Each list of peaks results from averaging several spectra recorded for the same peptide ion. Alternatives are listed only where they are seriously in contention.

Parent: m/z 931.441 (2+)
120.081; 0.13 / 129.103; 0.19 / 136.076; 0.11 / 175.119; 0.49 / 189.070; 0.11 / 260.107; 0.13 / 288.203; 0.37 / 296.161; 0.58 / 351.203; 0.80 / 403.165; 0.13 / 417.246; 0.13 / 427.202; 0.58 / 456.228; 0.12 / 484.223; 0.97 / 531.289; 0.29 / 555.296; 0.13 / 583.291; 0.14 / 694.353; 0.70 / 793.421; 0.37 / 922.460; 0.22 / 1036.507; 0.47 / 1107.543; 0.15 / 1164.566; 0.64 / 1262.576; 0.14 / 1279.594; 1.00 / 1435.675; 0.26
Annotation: 175.119 y1 +R, 288.203 y2 +I, 417.246 y3 +E, 531.289 y4 +N, 694.353 y5 +Y, 793.421 y6 +V, 922.460 y7 +E, 1036.507 y8 +N, 1107.543 y9 +A, 1164.566 y10 +G, 1279.594 y11 +D, 1435.675 y13 +GV, 296.161 b3 +Q[-17.0265]IA, 427.202 b4 +M, 484.223 b5 +G, 583.291 b6 +V, 1262.576 y11-NH3, 456.228 a5, 555.296 a6, 189.070 internal-MG, 260.107 internal-AMG, 403.165 internal-MGVD, 136.076 Imm-Y
First choice: Q[-17.0265]IAMGVDGANEVYNEIR
Match confidence: 99%
Calculated mass: 1860.8676 Da
Bonds covered: 14 of 16
Organism: Escherichia coli
Stretches of unproven order: Q1-A3

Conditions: The sample is from Escherichia coli. Fragmentation | HCD.